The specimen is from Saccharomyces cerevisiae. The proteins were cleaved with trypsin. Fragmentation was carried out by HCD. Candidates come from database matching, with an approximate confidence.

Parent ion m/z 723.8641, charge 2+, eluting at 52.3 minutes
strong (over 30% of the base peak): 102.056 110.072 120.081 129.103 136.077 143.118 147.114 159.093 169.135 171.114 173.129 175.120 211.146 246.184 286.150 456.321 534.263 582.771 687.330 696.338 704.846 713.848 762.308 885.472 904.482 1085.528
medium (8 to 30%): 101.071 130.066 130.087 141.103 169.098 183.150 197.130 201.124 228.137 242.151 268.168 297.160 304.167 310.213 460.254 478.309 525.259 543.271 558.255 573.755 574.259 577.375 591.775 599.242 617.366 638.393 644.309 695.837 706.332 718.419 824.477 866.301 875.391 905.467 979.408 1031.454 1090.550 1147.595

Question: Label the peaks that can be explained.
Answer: {"y1": 147.114, "y6": 617.366, "y7": 718.419, "y9": 904.482, "y10": 1090.550, "y11": 1147.595, "b2": 171.114, "y1-18": 129.103, "y1-17": 130.087, "a2": 143.118, "Imm-Q": 101.071, "Imm-E": 102.056, "Imm-W": 159.093}

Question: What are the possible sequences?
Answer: GLEGWGETAAQLSK (0.90)

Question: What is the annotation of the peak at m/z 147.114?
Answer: m/z 147.114 is y1: the last residue (K), charge 1+.

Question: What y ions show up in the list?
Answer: y1, y6, y7, y9, y10 and y11.

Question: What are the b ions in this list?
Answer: b2.